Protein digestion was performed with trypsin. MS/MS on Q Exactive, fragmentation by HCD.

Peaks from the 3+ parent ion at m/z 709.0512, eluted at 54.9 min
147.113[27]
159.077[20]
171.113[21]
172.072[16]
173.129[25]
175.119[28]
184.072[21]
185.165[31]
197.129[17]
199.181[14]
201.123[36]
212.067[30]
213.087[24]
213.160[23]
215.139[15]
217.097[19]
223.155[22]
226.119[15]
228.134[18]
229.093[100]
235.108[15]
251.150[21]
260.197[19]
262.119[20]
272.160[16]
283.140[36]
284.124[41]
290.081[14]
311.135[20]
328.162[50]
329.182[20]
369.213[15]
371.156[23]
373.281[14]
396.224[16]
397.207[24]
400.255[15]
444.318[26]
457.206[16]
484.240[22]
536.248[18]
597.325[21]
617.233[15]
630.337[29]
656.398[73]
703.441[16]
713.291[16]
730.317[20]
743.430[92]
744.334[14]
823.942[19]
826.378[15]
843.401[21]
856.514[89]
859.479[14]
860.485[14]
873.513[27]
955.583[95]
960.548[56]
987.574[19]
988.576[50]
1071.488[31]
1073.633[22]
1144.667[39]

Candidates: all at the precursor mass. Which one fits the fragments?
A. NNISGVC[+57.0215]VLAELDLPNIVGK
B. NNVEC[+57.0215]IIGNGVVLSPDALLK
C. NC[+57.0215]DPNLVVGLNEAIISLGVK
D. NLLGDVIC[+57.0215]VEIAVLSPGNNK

The answer is NNVEC[+57.0215]IIGNGVVLSPDALLK, option B. Matching the b and y ions to the spectrum gives 2 for A, 15 for B, 1 for C and 2 for D.

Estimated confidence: confident, 99%
Fragment assignments: y1+ at 147.113, int IG at 171.113, int GN at 172.072, int LS-CO at 173.129, int VL-CO at 185.165, int LS at 201.123, b2-NH3+ at 212.067, int PD at 213.087, int VL at 213.160, b2+ at 229.093, y2+ at 260.197, int PDA at 284.124, int EC[+57.0215] at 290.081, b3-NH3+ at 311.135, b3+ at 328.162, int SPDA at 371.156, y3+ at 373.281, int PDAL at 397.207, y4+ at 444.318, b4+ at 457.206, b5+ at 617.233, y6+ at 656.398, b6-NH3+ at 713.291, b6+ at 730.317, y7+ at 743.430, b7-NH3+ at 826.378, b7+ at 843.401, y8+ at 856.514, y9+ at 955.583, b10+ at 1071.488